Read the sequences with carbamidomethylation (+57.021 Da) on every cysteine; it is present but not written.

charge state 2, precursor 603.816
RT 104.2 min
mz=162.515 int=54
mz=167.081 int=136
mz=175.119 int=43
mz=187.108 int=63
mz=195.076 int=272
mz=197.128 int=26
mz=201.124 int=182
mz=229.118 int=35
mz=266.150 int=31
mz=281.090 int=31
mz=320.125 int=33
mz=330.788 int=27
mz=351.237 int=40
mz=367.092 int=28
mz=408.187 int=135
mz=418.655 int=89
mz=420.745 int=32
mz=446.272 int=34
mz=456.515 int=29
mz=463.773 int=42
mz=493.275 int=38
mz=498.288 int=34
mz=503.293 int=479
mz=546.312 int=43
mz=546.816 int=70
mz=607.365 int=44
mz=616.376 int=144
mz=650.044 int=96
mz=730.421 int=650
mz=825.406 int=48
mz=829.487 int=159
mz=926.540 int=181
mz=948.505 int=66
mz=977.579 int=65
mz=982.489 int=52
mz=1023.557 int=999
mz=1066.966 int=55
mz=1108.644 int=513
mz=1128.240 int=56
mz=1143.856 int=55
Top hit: IS(ph)PVNLGSLAR - very high, 99%
Elemental formula: C49H88N15O18P | Bond coverage: 7 of 10 | Neutral mass: 1205.617 Da | Stretches of unproven order: I1-S2, S8-A10
Peak assignments:
m/z 175.119: y1+
m/z 281.090: b2+
m/z 446.272: y4+
m/z 463.773: y9++
m/z 493.275: b5-H3PO4+
m/z 498.288: y10-H3PO4++
m/z 503.293: y5+
m/z 616.376: y6+
m/z 730.421: y7+
m/z 829.487: y8+
m/z 926.540: y9+

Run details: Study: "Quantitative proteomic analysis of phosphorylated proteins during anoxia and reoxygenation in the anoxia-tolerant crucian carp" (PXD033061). Sample source (organism): Carassius carassius. Brain tissue lysed, acetone-precipitated, reduced, alkylated and trypsin-digested; phosphopeptides enriched on TiO2; nano-LC C18 50 cm, 180 min gradient; Q Exactive data-dependent top-10 HCD, label-free quantitation. Sample details: material: brain; extract: phosphopeptides (TiO2 enrichment). Proteolysis: trypsin. These spectra were measured on Q Exactive.